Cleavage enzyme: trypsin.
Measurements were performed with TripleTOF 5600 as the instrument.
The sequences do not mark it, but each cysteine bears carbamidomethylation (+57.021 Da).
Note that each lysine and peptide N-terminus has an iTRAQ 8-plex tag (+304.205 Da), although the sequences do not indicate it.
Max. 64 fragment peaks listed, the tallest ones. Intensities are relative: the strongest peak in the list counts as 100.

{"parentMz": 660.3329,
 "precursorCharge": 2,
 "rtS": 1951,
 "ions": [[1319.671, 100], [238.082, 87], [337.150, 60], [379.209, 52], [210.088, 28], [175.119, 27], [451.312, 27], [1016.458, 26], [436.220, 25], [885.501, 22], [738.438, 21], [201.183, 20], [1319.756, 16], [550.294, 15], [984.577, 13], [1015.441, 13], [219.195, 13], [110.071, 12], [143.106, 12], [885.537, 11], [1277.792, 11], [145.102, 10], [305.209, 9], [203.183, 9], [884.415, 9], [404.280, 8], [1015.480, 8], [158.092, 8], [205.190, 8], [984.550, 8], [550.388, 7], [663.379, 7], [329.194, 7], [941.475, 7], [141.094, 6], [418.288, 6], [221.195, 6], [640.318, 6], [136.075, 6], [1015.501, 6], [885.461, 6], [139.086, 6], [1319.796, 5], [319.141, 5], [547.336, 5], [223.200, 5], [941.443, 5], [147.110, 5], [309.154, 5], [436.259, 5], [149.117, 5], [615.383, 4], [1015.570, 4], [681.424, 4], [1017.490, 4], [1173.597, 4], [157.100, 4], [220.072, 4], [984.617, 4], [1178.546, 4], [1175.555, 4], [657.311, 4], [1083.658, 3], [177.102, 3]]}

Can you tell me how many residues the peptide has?
Its length is 8 residues.

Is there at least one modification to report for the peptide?
No reportable modification.

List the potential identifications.
MNIYDGFR [98%]

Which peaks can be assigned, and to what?
prec	1319.671
y(3)	379.209
y(1)	175.119
b(2)	550.294
y(7)	884.415
y(1)-NH3	158.092
b(3)	663.379
b(5)	941.475
immonium Y	136.075
b(1)	436.259
y(5)	657.311

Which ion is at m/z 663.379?
At m/z 663.379 the ion is b(3), which denotes the first 3 residues (MNI), charge 1+.